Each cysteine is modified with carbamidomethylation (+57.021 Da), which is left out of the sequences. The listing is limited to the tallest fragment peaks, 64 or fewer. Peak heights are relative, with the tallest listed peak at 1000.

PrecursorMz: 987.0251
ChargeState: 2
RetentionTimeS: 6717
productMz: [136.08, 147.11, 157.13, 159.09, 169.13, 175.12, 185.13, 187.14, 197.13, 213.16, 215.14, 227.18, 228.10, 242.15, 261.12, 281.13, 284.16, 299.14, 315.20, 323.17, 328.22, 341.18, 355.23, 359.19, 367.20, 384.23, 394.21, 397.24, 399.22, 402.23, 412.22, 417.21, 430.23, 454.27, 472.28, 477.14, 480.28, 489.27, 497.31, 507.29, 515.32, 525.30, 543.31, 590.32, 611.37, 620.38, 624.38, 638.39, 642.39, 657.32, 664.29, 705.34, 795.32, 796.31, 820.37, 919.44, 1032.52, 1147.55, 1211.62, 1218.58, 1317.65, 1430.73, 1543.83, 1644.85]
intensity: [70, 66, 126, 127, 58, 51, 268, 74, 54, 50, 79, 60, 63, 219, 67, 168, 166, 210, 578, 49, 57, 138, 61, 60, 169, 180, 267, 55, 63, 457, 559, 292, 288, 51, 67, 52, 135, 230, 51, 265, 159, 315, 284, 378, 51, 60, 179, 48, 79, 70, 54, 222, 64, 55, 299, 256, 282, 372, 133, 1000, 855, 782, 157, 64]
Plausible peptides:
1) IAGSTILVADLVDDTSSPAK (confidence 99%)
Monoisotopic mass: 1972.0365 Da
Error: -0.4 ppm
Protein match: VOC domain-containing protein (LOC100306467, C6SZI9)
Precursor neutral mass: 1972.036 Da
What each peak is: {"147.11": "y1 +K", "315.20": "y3 +PA", "402.23": "y4 +S", "489.27": "y5 +S", "590.32": "y6 +T", "705.34": "y7 +D", "820.37": "y8 +D", "919.44": "y9 +V", "1032.52": "y10 +L", "1147.55": "y11 +D", "1218.58": "y12 +A", "1317.65": "y13 +V", "1430.73": "y14 +L", "1543.83": "y15 +I", "185.13": "b2 +IA", "242.15": "b3 +G", "430.23": "b5 +ST", "543.31": "b6 +I", "384.23": "y4-H2O", "412.22": "b5-H2O", "525.30": "b6-H2O", "638.39": "b7-H2O", "157.13": "a2", "515.32": "a6", "187.14": "int(TI-CO)", "197.13": "int(TI-H2O)", "213.16": "int(LV)", "215.14": "int(TI)", "227.18": "int(IL)", "328.22": "int(TIL)", "359.19": "int(GSTI)", "399.22": "int(LVAD)"}

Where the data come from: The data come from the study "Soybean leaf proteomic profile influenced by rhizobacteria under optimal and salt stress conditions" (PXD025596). The sample comes from Glycine max. Experimental condition: material: leaf; setting: growth chamber, vermiculite; time: 28 days after planting. Proteins were proteolysed with trypsin. The instrument used was Q Exactive HF.